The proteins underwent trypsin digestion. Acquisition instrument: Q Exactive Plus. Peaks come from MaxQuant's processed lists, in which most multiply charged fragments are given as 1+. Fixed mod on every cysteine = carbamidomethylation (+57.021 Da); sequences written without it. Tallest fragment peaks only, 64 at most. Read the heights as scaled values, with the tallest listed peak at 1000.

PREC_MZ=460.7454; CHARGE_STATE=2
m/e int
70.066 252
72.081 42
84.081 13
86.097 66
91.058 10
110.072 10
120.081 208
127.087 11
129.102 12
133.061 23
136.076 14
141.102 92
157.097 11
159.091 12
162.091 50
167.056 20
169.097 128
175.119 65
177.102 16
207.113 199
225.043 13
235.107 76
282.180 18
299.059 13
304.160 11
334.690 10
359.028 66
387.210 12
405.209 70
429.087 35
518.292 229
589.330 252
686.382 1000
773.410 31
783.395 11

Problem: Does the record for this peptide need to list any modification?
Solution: No, none to report.

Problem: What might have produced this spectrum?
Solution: FSPALTER (confidence 99%)

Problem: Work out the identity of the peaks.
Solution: 175.119 y1; 304.160 y2; 405.209 y3; 518.292 y4; 589.330 y5; 686.382 y6; 773.410 y7; 387.210 y7++; 235.107 b2; 334.690 y6-H2O++; 207.113 a2; 141.102 int. PA-CO; 169.097 int. PA; 282.180 int. PAL; 70.066 imm(P); 86.097 imm(L/I); 120.081 imm(F)

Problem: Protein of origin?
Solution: GTPase Obg (obg, Q9HVL8), residues 269 to 276.

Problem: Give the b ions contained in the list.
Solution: b2.

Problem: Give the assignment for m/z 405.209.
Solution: m/z 405.209 corresponds to y3, i.e. the last 3 residues (TER), charge 1+.

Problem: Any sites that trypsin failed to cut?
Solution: No missed cleavages.